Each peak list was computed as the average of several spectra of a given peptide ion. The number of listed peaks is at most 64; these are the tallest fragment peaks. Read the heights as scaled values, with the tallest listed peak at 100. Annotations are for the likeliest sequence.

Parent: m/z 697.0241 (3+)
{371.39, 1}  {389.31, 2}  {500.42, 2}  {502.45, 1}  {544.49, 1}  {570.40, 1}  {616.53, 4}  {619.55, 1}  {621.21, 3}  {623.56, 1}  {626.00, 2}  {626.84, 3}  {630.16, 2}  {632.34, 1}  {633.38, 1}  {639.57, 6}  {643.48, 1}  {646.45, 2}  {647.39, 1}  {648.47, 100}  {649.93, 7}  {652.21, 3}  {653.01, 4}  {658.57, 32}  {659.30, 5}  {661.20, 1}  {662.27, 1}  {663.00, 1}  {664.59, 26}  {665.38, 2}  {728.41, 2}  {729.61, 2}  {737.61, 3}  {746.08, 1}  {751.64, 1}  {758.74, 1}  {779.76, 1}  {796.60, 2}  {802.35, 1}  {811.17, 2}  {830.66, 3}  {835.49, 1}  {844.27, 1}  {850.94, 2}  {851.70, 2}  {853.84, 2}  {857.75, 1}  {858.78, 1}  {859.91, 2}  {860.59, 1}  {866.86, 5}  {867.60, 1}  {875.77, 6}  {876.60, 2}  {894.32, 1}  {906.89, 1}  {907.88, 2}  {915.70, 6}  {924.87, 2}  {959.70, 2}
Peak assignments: y_3+ 389.31, y_5+ 616.53, b_5+ 639.57, precursor-H3PO4+++ 664.59, b_12++ 737.61, y_7+ 830.66, y_15-H3PO4++ 875.77, y_15-H2O++ 915.70
ID: IKES[+79.9663]TSFEKETLNILTR
Reliability: 0.50
Other candidates: IKESTS[+79.9663]FEKETLNILTR (confidence 0.25); IKEST[+79.9663]SFEKETLNILTR (confidence 0.20)

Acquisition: The sample was taken from Plasmodium falciparum. Ions fragmented via CID. Expect fragment mass errors of up to 0.5 m/z.